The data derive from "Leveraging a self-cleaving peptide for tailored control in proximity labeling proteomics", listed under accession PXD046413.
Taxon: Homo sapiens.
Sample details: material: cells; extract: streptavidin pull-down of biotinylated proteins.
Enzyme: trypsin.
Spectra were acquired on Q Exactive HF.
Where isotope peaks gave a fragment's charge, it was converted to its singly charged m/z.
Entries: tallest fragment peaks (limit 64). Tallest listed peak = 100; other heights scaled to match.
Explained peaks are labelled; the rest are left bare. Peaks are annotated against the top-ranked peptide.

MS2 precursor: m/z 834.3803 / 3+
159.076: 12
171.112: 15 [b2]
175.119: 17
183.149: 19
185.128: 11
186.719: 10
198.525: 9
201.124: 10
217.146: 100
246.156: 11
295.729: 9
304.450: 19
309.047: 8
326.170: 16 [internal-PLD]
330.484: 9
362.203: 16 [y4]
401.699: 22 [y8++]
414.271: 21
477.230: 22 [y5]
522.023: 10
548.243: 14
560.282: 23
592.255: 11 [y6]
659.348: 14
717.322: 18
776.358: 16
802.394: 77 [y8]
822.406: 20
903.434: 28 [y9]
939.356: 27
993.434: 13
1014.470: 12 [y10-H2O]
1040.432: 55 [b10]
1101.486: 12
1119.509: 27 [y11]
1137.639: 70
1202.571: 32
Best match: AVTDTHENGDLGTASETPLDDGASK, 0.90
Modified residues: none; Calculated monoisotopic mass: 2500.1201 Da; Cleavages seen: 8 of 24; Taxon: Homo sapiens; Precursor neutral mass: 2500.119 Da; Residues the ladder does not order: A1-V2, T3-D10, L11-A14, S15-E16, P18-L19, G22-K25